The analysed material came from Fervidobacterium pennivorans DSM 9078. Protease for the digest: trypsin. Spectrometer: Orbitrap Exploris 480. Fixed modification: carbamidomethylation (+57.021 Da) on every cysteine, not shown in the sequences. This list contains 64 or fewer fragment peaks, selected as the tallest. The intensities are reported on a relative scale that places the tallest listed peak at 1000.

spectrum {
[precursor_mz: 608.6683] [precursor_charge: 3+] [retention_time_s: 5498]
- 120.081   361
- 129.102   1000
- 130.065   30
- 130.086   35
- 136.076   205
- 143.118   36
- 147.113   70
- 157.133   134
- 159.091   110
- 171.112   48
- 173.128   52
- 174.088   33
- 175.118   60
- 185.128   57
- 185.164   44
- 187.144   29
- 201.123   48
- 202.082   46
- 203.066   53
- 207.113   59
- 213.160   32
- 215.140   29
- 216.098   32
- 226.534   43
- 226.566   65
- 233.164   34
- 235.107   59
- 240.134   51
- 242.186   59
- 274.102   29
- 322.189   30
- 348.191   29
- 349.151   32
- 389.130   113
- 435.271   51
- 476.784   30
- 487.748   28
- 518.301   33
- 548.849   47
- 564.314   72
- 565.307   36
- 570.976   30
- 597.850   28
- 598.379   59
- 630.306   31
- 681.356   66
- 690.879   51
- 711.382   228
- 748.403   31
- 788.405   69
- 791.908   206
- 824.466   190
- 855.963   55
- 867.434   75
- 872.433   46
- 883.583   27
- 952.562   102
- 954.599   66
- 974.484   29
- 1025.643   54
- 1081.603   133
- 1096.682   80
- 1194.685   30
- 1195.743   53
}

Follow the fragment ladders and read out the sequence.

Precursor m/z 608.6683, charge 3+, neutral mass 1822.983 Da.

y ions in order from the C-terminus, measured from water plus a proton (19.018):
y1 175.118: +156.100 = R
y2 322.189: +147.071 = F
y3 435.271: +113.082 = L/I
y4 564.314: +129.043 = E
y5 711.382: +147.068 = F
y6 824.466: +113.084 = L/I
y7 952.562: +128.096 = K
y8 1081.603: +129.041 = E
y9 1194.685: +113.082 = L/I
From the last y ion up to MH+: 629.31 = a stretch of undetermined residues

From the N-terminus, the b series, with one proton (1.007) as its origin:
b2 242.186: +241.179 = tentatively K + L/I, order unknown
b? 630.306: +388.120 = a stretch of undetermined residues
b? 872.433: +242.127 = tentatively E + L/I, or K + N, order unknown

These singly charged ions give only part of the sequence: [241.179 Da][388.120 Da]LEKLFELFR. L is written for L/I.

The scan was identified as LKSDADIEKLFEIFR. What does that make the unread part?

- LK: calculated 241.179, observed 241.179
- SDAD: calculated 388.123, observed 388.120
Calculated mass 1822.983 Da; observed 1822.983 Da.

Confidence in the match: 99%
Matched peaks:
120.081 → Imm-F
175.118 → y1
242.186 → b2
274.102 → internal SDA
322.189 → y2
389.130 → internal SDAD
435.271 → y3
476.784 → y7^2
564.314 → y4
570.976 → y14^3
597.850 → y9^2
630.306 → b6
690.879 → y11^2
711.382 → y5
791.908 → y13^2
824.466 → y6
855.963 → y14^2
872.433 → b8
952.562 → y7
1081.603 → y8
1194.685 → y9